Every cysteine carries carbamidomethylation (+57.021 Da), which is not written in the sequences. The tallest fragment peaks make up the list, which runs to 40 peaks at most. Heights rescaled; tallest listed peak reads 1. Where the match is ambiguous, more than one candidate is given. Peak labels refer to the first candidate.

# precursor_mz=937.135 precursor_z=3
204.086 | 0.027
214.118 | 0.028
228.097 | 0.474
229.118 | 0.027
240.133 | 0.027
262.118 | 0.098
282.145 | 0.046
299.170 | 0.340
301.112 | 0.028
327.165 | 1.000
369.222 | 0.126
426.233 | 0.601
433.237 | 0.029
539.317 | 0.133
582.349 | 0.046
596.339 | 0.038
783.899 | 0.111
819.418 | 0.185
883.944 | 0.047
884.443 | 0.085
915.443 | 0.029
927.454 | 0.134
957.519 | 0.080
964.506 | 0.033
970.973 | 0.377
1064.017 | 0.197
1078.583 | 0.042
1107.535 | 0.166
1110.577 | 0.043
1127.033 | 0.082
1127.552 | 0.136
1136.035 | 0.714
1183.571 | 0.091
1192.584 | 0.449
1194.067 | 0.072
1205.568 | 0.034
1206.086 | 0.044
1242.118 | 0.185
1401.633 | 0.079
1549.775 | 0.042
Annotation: 369.222 = y3 +PPR, 582.349 = y5 +GR, 433.237 = y8++ +GPE, 783.899 = y15++, 819.418 = y16++ +A, 883.944 = y17++ +E, 927.454 = y18++ +S, 970.973 = y19++ +S, 1064.017 = y20++ +W, 1107.535 = y21++ +S, 1136.035 = y22++ +G, 1192.584 = y23++ +L, 1242.118 = y24++ +V, 228.097 = b2 +[+42.0106]-AN, 327.165 = b3 +V, 426.233 = b4 +V, 539.317 = b5 +L, 596.339 = b6 +G, 1549.775 = y15-NH3, 1127.033 = y22-H2O++, 1183.571 = y23-H2O++, 299.170 = a3, 214.118 = internal NV, 229.118 = internal EV, 884.443 = y17++ 13C
Possible sequences: {"[+42.0106]-ANVVLGSWSSEAPFSAAEVGPEGRPPR": "99%"}
Modified residues: acetylation on the N-terminus; Calculated mass: 2808.3831 Da; Explained intensity: 87%; Taxon: Phaeocystis antarctica; Neutral mass: 2808.383 Da; Order taken from the database: A1-N2, P13-V19, G20-E22, G23-R24, P25-R27

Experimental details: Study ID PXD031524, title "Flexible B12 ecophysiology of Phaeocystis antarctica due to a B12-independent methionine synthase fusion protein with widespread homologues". Source species: Phaeocystis antarctica. The proteins had been digested by trypsin. Spectra from Q Exactive.